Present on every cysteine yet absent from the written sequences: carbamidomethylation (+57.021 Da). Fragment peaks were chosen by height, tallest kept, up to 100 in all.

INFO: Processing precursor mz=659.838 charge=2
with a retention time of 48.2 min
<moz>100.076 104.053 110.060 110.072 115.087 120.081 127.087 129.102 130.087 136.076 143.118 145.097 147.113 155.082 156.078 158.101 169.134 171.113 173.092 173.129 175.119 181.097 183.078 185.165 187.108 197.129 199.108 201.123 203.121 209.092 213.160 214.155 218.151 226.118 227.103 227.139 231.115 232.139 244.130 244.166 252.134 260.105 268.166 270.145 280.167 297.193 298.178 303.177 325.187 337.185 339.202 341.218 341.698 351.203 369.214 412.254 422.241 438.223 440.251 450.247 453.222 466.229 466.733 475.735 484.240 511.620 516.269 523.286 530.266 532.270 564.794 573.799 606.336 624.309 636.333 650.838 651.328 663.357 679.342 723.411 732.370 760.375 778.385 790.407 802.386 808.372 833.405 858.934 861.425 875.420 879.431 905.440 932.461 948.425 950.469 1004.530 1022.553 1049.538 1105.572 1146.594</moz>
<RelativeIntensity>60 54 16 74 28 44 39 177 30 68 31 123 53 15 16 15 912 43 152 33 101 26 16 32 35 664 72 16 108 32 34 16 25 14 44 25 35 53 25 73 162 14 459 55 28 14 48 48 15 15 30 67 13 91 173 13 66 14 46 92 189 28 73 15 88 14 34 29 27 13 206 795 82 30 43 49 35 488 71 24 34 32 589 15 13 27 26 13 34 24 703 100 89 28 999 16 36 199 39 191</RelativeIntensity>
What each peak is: no assignments
Proposed peptides: no reliable match
Neutral mass: 1317.661 Da

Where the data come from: The specimen is from Methylocystis hydrogenophila. The sample: strain: SC2; material: cells. enzyme=trypsin. The data come from Q Exactive.